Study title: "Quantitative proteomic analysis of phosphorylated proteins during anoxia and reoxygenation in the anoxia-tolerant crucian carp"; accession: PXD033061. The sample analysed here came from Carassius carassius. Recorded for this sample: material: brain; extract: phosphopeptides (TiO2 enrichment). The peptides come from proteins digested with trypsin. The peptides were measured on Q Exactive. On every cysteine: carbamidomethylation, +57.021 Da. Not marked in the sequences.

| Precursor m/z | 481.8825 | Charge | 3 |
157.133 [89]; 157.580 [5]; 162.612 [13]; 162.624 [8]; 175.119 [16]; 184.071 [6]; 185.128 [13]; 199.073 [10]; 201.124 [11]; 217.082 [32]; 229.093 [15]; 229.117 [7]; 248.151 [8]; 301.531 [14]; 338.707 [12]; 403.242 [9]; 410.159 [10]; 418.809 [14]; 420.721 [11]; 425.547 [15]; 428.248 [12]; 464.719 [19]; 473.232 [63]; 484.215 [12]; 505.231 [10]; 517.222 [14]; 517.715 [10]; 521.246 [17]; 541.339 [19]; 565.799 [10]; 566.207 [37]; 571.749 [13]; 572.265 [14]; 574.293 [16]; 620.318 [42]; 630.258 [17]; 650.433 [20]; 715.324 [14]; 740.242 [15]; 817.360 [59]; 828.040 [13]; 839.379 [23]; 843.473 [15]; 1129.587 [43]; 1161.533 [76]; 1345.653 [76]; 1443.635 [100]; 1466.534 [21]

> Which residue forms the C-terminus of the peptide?
Glutamate [E].

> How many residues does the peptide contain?
Peptide length = 11 residues.

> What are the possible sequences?
ALKDLYCHKS[Phospho]E
Posterior probability: 90%
Runners-up: ALKDIYCHKS[Phospho]E 5%
Mass alone cannot separate the I and L versions.

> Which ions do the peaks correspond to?
740.242 is y5, 566.207 is y8²⁺ +DLY, 630.258 is y9²⁺ +K, 185.128 is b2 +AL, 428.248 is b4 +KD, 541.339 is b5 +L, 1129.587 is b9, 217.082 is y2-H3PO4, 517.222 is y8-H3PO4²⁺, 1161.533 is y9-H3PO4, 157.133 is a2, 1443.635 is prec